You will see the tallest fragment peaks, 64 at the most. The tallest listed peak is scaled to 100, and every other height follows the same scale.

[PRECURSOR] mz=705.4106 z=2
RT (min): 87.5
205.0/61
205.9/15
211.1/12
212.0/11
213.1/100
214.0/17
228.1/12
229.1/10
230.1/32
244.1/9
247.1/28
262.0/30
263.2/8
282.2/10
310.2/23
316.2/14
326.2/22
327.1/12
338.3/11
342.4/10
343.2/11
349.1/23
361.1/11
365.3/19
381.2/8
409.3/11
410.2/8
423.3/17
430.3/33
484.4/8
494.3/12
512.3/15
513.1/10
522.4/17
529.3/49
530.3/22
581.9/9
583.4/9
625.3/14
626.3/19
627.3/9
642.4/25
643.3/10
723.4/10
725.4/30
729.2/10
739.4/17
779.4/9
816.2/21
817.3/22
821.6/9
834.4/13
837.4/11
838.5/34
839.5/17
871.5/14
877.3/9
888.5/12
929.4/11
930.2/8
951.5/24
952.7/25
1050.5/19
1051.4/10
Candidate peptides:
1. IVLPVPAFNVINGG - 99%
Mods: none | Molecular formula: C67H108N16O17 | Measured neutral mass: 1408.807 Da | Peptide ends: one end was not made by the enzyme | Order not fixed by the main ion series: I1-V2, P6-N9, N12-G14
Peaks accounted for: 213.1 b(2), 230.1 y(3)-NH3, 247.1 y(3), 326.2 b(3), 423.3 b(4), 494.3 a(5), 522.4 b(5), 888.5 y(9), 951.5 b(9), 1050.5 b(10), 1051.4 b(10) isotope

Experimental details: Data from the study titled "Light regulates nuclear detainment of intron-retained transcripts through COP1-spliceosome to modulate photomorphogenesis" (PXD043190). The sample was obtained from Arabidopsis thaliana. Recorded for this sample: genotype: DCS6 overexpression (YFP tag); treatment: immunoprecipitation bait DCS6 (YFP tag). The protease here was trypsin. Fragmentation was carried out by HCD, with Orbitrap Fusion as the instrument. MS2 resolution: low (0.5 m/z tolerance).